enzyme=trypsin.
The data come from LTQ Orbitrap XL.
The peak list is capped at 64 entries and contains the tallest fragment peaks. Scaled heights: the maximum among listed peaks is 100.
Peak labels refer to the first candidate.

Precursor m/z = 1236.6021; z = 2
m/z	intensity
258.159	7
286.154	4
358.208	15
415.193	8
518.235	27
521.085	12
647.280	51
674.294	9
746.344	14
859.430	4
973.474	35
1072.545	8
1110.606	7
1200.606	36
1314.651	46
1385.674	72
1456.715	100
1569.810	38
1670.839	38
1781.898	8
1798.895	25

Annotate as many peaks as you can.
y4 at 358.208 | y5 +C[+57.0215] at 518.235 | y6 +E at 647.280 | y7 +V at 746.344 | y8 +L at 859.430 | y9 +N at 973.474 | y10 +V at 1072.545 | y12 +GA at 1200.606 | y13 +N at 1314.651 | y14 +A at 1385.674 | y15 +A at 1456.715 | y16 +L at 1569.810 | y17 +T at 1670.839 | y18 +Q at 1798.895 | b2 +WV at 286.154 | b3 +E at 415.193 | b5 +C[+57.0215]V at 674.294 | y18-NH3 at 1781.898 | a2 at 258.159

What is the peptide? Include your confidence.
WVEC[+57.0215]VQTLAANGAVNLVEC[+57.0215]GPGK, very high, 99%

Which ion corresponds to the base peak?
Ion y15 is the peak at m/z 1456.715: the last 15 residues (AANGAVNLVECGPGK), charge 1+.